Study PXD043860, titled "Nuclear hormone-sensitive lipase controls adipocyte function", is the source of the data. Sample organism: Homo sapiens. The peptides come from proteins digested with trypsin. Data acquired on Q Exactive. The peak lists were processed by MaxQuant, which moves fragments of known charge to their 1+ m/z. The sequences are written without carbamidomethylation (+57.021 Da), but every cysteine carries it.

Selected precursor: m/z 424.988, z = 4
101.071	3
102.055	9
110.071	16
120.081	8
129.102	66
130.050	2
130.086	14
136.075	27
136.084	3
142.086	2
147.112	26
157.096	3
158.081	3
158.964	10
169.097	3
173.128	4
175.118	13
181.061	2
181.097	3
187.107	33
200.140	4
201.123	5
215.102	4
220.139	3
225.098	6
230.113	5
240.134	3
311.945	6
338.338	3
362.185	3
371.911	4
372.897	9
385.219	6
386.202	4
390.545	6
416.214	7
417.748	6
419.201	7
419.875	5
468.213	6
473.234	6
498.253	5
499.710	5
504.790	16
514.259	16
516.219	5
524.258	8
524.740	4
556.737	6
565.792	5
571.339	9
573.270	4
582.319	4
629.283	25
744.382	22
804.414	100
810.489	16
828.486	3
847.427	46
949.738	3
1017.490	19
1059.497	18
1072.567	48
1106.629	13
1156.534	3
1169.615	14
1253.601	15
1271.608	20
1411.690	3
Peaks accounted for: 147.11 -> y1, 173.13 -> y3(2+), 571.34 -> y5, 828.49 -> y7, 1072.57 -> y9, 1169.62 -> y10, 390.55 -> y10(3+), 200.14 -> b2, 129.10 -> y1-H2O, 130.09 -> y1-NH3, 220.14 -> b4-H2O(2+), 102.06 -> E immonium
Suggested sequence: AKKEAPPM[+15.9949]EKPEVVK
Conf.: confident
Not ruled out: n/a
Mods: oxidation on M8 | Formula: C75H129N19O23S | Calculated mass: 1695.9229 Da | Intensity explained: 25% | Backbone bonds with an ion: 7 of 14 | Source protein: Small ribosomal subunit protein uS19 (RPS15, P62841) | Neutral mass: 1695.923 Da | Order not shown by the fragments: A1-K2, K3-A5, P7-M8, E9-K10, P11-E12